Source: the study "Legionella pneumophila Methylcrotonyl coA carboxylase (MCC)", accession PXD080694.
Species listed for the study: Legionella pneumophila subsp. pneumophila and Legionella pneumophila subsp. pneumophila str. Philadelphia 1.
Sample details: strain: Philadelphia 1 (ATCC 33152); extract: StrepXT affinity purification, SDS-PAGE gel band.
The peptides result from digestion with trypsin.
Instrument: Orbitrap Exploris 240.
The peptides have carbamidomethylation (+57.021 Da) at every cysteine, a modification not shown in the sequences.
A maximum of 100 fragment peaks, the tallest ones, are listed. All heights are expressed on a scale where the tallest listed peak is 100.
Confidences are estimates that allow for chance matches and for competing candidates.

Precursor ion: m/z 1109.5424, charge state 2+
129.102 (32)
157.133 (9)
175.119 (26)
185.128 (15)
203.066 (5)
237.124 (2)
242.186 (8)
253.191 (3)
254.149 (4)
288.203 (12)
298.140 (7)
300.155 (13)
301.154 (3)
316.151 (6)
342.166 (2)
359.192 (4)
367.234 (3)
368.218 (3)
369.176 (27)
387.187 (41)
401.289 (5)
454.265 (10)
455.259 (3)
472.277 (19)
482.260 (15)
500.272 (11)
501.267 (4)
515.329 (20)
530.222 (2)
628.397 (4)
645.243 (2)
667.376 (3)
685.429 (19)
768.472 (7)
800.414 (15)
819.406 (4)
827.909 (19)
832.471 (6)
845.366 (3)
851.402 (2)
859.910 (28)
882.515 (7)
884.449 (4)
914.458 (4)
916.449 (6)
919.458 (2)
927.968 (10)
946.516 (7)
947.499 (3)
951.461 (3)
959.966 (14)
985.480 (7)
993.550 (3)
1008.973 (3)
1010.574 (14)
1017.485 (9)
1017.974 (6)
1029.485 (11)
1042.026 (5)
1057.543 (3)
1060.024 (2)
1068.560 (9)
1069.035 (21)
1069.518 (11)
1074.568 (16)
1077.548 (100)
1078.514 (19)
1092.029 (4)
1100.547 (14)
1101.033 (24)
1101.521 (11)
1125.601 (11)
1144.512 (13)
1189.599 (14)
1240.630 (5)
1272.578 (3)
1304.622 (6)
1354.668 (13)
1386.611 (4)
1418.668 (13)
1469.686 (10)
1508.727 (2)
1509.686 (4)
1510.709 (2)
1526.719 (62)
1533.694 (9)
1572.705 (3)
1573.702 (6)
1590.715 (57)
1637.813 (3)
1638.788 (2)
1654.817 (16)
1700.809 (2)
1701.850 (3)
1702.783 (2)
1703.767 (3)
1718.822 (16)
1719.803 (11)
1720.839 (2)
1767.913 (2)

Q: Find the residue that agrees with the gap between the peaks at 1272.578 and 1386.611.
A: The residue matching the gap of 114.033 is asparagine (N), residue mass 114.043.

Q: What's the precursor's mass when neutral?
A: The calculation (m/z − 1.00728) × 2 returns 2217.070 Da.

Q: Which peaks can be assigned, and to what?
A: 175.119 y(1), 288.203 y(2), 401.289 y(3), 515.329 y(4), 685.429 y(6), 832.471 y(7), 946.516 y(8), 1074.568 y(9), 1189.599 y(10), 1304.622 y(11), 1418.668 y(12), 1533.694 y(13), 1590.715 y(14), 1718.822 y(15), 859.910 y(15) 2+, 916.449 y(16) 2+, 959.966 y(17) 2+, 1017.485 y(18) 2+, 185.128 b(2), 300.155 b(3), 387.187 b(4), 500.272 b(5), 800.414 b(8), 914.458 b(9), 1029.485 b(10), 1144.512 b(11), 1272.578 b(12), 1386.611 b(13), 1703.767 b(16), 768.472 y(7)-CH4SO, 882.515 y(8)-CH4SO, 1010.574 y(9)-CH4SO, 1057.543 y(9)-NH3, 1125.601 y(10)-CH4SO, 1240.630 y(11)-CH4SO, 1354.668 y(12)-CH4SO, 1526.719 y(14)-CH4SO, 1572.705 y(14)-H2O, 1573.702 y(14)-NH3, 1654.817 y(15)-CH4SO, 1700.809 y(15)-H2O, 827.909 y(15)-CH4SO 2+, 851.402 y(15)-NH3 2+, 884.449 y(16)-CH4SO 2+, 927.968 y(17)-CH4SO 2+, 951.461 y(17)-NH3 2+, 985.480 y(18)-CH4SO 2+, 1008.973 y(18)-NH3 2+, 369.176 b(4)-H2O, 482.260 b(5)-H2O, 667.376 b(7)-H2O, 157.133 a(2), 359.192 a(4), 472.277 a(5), 1077.548 precursor-CH4SO 2+, 1101.033 precursor-NH3 2+, 203.066 int. DS, 242.186 int. LK, 298.140 int. LDS-H2O, 316.151 int. LDS

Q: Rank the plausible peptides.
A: ALDSLKGDNDDQNM(ox)GINILR, confident, 99%

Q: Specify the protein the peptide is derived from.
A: Chaperonin GroEL (groEL, Q5ZXP3, Legionella pneumophila), residues 424 to 443.

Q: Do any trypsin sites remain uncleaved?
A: n = 1; after K6.

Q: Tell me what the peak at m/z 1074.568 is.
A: Ion y(9) is the peak at m/z 1074.568: the last 9 residues (QNMGINILR), charge 1+.

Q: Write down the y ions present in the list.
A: y1, y2, y3, y4, y6, y7, y8, y9, y10, y11, y12, y13, y14, y15, y16, y17 and y18.